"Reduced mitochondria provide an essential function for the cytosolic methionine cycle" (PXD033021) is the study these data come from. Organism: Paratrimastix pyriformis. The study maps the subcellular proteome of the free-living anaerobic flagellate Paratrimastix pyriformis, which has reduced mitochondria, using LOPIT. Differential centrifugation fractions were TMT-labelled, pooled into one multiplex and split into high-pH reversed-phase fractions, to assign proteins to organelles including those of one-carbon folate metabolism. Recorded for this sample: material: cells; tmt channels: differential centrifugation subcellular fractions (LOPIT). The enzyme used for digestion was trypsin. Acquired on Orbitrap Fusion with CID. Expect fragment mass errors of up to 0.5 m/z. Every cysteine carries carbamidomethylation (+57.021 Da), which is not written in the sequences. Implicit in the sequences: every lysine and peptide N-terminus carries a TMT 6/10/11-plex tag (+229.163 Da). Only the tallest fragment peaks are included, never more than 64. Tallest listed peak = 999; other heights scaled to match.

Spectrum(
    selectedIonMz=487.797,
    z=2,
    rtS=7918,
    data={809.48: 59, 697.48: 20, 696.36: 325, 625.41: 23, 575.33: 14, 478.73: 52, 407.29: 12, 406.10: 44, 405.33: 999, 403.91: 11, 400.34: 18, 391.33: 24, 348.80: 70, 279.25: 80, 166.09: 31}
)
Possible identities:
1. GLPAGAIF: 0.99
Bonds covered: 4 of 7; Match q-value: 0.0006; Order not shown by the fragments: G1-L2, P3-G5
Assignments:
166.09: y1
279.25: y2
400.34: b2
478.73: prec-18^2
575.33: y6
625.41: b5
696.36: b6
697.48: b6+i
809.48: b7